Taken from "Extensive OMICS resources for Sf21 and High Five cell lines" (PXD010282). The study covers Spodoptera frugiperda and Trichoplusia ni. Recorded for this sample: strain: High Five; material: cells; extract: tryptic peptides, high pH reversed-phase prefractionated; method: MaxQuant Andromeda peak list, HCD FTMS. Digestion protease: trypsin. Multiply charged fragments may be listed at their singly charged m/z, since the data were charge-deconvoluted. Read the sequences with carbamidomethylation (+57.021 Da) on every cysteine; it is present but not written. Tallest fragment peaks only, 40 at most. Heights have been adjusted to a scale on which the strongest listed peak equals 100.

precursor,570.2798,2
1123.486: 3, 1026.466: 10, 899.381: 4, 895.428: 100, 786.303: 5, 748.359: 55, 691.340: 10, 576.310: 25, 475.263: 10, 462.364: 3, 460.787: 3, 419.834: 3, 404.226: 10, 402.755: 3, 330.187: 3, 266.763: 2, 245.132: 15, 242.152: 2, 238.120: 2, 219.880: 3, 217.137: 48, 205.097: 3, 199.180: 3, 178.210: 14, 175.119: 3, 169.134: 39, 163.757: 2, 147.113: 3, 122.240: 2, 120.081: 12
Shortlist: {"LMFGDTAATGR": "99%"}
Modified residues: none | Formula: C48H78N14O16S | Precursor error: +0.8 ppm | Matched intensity: 75% | Bond coverage: 8 of 10 | Neutral mass: 1138.545 Da | Residues whose order the peaks leave open: A8-G10
Labelled peaks: 175.12 y1, 404.23 y4, 475.26 y5, 576.31 y6, 691.34 y7, 748.36 y8, 895.43 y9, 1026.47 y10, 245.13 b2, 217.14 a2, 205.10 FG internal, 120.08 immonium F